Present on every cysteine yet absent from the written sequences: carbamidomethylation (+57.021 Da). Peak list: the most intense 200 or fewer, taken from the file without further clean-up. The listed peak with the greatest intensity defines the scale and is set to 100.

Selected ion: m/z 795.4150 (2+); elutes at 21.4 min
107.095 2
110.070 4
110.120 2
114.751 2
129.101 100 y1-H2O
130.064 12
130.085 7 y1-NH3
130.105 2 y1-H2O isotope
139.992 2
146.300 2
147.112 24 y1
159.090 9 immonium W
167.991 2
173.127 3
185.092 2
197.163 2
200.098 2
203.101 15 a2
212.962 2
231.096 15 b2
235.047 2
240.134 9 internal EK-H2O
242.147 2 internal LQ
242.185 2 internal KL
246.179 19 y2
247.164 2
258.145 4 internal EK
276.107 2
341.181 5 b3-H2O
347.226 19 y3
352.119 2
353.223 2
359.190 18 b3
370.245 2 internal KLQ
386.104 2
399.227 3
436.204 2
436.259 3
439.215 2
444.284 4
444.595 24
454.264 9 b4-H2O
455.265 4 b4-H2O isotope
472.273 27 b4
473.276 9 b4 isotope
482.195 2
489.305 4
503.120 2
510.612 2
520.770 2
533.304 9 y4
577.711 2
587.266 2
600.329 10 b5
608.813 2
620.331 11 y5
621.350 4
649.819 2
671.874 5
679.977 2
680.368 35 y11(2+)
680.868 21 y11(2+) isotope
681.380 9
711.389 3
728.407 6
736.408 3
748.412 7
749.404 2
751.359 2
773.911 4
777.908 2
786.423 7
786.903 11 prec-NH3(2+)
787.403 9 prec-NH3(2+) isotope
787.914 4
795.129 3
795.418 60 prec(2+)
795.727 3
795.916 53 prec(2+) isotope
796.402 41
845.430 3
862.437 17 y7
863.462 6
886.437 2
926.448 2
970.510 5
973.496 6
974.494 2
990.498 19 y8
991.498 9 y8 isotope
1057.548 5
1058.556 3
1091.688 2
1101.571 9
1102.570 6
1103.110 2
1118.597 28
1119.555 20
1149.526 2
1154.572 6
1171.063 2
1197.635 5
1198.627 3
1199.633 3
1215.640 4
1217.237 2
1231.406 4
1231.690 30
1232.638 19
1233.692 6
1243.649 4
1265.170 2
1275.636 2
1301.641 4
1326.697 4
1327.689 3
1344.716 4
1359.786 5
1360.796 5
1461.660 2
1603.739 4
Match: TEKLQQNQSWTVK
How sure: high
Modifications: none
Theoretical neutral mass: 1588.8209 Da
Precursor error: -3.4 ppm
Matched intensity: 56%
From protein: F-box only protein 50 (NCCRP1, Q6ZVX7)
Residues: 143-155
Residues whose order the peaks leave open: T1-E2, N7-Q8

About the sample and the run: Sampled organism(s): Homo sapiens. The digesting enzyme was trypsin. Peptides were fragmented with HCD.